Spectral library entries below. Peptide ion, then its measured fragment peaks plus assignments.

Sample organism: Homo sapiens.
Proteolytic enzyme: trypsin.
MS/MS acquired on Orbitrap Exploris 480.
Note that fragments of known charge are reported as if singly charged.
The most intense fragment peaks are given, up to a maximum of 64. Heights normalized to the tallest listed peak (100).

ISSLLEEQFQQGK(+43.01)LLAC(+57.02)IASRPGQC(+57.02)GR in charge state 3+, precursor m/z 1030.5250
230.078 8
263.140 9
270.146 17 b3-H2O
288.157 9 b3
373.246 7 a4
383.231 11 b4-H2O
393.142 9
401.241 17 b4
486.331 5 a5
512.275 5
514.327 6 b5
530.285 7
805.368 6
882.451 6
901.448 5
918.451 9
988.478 6 y9
999.519 5
1024.041 9
1046.517 13
1095.566 21 y19(2+)
1117.546 14
1210.686 30
1230.632 10
1261.596 7 y11
1332.631 11 y12
1337.151 5
1434.723 10
1445.717 8 y13
1558.797 10 y14
1729.900 5 y15
1760.853 9
1786.925 25 y16
1788.914 7
1798.755 7
1817.868 18
1867.978 5
1897.955 8 y17-NH3
1914.982 26 y17
2026.020 18 y18-NH3
2043.038 55 y18
2147.098 10
2173.071 13 y19-NH3
2217.105 7
2275.148 6
2301.141 19 y20-NH3
2318.168 57 y20
2404.192 13
2417.202 12
2430.190 21 y21-NH3
2447.210 77 y21
2451.245 6
2533.252 21
2559.225 32 y22-NH3
2576.251 100 y22
2645.388 7
2646.331 5
2689.335 55 y23
2889.459 10 y25
2976.484 6 y26
3028.548 6
3046.563 52
3071.519 11
4202.857 5
Conf.: probable